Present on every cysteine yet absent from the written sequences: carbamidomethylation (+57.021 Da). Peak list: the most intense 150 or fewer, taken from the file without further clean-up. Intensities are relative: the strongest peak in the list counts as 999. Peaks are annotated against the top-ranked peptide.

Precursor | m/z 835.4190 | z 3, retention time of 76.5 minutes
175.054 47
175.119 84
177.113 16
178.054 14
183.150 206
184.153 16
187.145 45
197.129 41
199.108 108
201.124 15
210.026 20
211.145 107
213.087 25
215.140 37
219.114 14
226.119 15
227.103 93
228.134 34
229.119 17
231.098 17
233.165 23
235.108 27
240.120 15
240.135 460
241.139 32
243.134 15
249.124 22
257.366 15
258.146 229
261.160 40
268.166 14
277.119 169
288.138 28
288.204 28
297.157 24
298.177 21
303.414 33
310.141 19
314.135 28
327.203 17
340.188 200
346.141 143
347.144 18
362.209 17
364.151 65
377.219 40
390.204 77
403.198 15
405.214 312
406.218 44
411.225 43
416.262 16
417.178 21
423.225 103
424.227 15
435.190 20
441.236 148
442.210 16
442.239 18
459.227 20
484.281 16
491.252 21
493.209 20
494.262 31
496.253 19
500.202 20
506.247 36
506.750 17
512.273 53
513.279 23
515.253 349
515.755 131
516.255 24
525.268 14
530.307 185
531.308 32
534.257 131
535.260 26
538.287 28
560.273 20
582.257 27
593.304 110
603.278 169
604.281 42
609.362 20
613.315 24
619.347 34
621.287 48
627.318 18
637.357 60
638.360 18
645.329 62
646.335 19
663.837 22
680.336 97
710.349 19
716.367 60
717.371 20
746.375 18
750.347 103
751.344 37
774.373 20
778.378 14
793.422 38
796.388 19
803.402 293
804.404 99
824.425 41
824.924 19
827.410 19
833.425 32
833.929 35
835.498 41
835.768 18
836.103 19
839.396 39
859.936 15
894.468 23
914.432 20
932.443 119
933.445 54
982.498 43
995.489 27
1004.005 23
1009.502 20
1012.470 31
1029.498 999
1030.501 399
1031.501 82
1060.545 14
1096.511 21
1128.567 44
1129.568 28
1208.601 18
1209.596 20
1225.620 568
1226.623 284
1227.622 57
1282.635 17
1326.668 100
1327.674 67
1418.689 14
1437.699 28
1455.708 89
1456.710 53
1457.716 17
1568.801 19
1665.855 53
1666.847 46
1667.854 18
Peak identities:
1029.498 → y9
1225.620 → y11
240.135 → b2-18
1030.501 → y9 13C
515.253 → y9^2+
405.214 → b3
803.402 → y7
1226.623 → y11 13C
258.146 → b2
183.150 → int. PI-28
340.188 → int. PIE
530.307 → y4
603.278 → b5-18
277.119 → int. FE
441.236 → int. PIET
346.141 → int. FES-18
515.755 → y9^2+ 13C
534.257 → b4
932.443 → y8
199.108 → int. TP
211.145 → int. PI
750.347 → b6-18
423.225 → int. PVPE
1326.668 → y12
804.404 → y7 13C
227.103 → int. PE
1455.708 → y13
175.119 → y1
1031.501 → y9 13C2
390.204 → int. IFE
1327.674 → y12 13C
364.151 → int. FES
645.329 → y5
637.357 → int. PIETPV
716.367 → y6
1227.622 → y11 13C2
933.445 → y8 13C
1665.855 → y15
1456.710 → y13 13C
621.287 → b5
1666.847 → y15 13C
1128.567 → y10
406.218 → b3 13C
411.225 → int. APIE
604.281 → b5-18 13C
824.425 → y15-18^2+
197.129 → int. PV
261.160 → int. IF
377.219 → a3
839.396 → b7
215.140 → int. IE-28
751.344 → b6-18 13C
506.247 → y9-18^2+
833.929 → y15^2+ 13C
241.139 → b2-18 13C
531.308 → y4 13C
833.425 → y15^2+
1012.470 → y9-17
1129.568 → y10 13C
538.287 → int. PIETP
288.204 → y2
314.135 → int. PES
1437.699 → y13-18
235.108 → int. SF
535.260 → b4 13C
213.087 → int. ET-18
613.315 → y11^2+
516.255 → y9^2+ 13C2
233.165 → int. IF-28
249.124 → int. FE-28
663.837 → y12^2+
298.177 → int. TPV
717.371 → y6 13C
1209.596 → y11-17 13C
435.190 → int. ESFA
500.202 → int. PESAD
914.432 → y8-18
1568.801 → y14
824.924 → y15-18^2+ 13C
646.335 → y5 13C
1667.854 → y15 13C2
627.318 → y5-18
1208.601 → y11-17
442.239 → int. PIET 13C
347.144 → int. FES-18 13C
638.360 → int. PIETPV 13C
1457.716 → y13 13C2
506.750 → y9-18^2+ 13C
231.098 → int. ET
184.153 → int. PI-28 13C
416.262 → y3
243.134 → int. IE
859.936 → y16-18^2+
424.227 → int. PVPE 13C
403.198 → int. SFAP
219.114 → int. FA
Interpretation: [Carbamyl]-TIFESFAPIETPVPESADNQLR (confidence 90%)
Monoisotopic mass: 2503.2231 Da | Intensity explained: 86% | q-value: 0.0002 | Species: Candidatus Nitrospira | Precursor neutral mass: 2503.235 Da | Order not shown by the fragments: T1-I2, F6-A7

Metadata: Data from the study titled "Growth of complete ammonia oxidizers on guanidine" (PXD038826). The sample comes from Candidatus Nitrospira inopinata. Digestion: trypsin. Fragment spectra were generated by HCD and measured on Q Exactive HF.